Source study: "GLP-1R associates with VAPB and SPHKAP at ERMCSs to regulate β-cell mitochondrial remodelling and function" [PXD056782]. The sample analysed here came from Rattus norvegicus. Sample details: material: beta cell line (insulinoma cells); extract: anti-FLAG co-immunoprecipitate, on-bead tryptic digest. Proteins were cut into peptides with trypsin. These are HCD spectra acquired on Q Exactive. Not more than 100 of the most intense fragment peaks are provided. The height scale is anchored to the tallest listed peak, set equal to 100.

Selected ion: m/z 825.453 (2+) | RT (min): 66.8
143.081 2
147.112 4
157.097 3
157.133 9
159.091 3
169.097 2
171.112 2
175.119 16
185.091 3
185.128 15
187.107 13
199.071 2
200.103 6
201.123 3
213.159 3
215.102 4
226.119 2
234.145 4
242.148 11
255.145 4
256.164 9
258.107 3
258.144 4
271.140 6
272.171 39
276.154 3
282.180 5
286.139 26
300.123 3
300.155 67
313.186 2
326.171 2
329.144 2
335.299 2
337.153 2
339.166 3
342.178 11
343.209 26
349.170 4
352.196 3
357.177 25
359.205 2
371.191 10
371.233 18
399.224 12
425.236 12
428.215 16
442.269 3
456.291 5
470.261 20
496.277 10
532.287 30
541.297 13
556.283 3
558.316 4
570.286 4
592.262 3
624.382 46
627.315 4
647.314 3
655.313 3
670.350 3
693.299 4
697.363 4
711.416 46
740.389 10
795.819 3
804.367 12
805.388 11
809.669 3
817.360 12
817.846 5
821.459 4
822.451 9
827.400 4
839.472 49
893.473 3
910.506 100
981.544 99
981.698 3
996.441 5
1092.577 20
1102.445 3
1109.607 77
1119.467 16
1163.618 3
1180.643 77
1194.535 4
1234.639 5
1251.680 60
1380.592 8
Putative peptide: LADVAAQAAQSPALAPR
Posterior probability: 0.99
Alternatives: none
Mods: none
Residues the ladder does not order: L1-A2, P12-A13
Labelled peaks: 143.081 internal-AA, 157.097 internal-SP-28, 157.133 a2, 169.097 internal-PA, 171.112 internal-VA, 175.119 y1, 185.091 internal-SP, 185.128 b2, 187.107 internal-DV-28, 200.103 internal-AQ, 215.102 internal-DV, 242.148 internal-VAA, 255.145 y2-17, 256.164 internal-ALA, 271.140 internal-AAQ, 272.171 y2, 282.180 internal-PAL, 286.139 internal-ADV, 300.155 b3, 342.178 internal-AAQA, 343.209 y3, 357.177 internal-ADVA, 399.224 b4, 442.269 a5, 456.291 y4, 470.261 b5, 541.297 b6, 624.382 y6, 711.416 y7, 740.389 b8, 821.459 y8-18, 822.451 y8-17, 839.472 y8, 910.506 y9, 981.544 y10, 1092.577 y11-17, 1109.607 y11, 1163.618 y12-17, 1180.643 y12, 1251.680 y13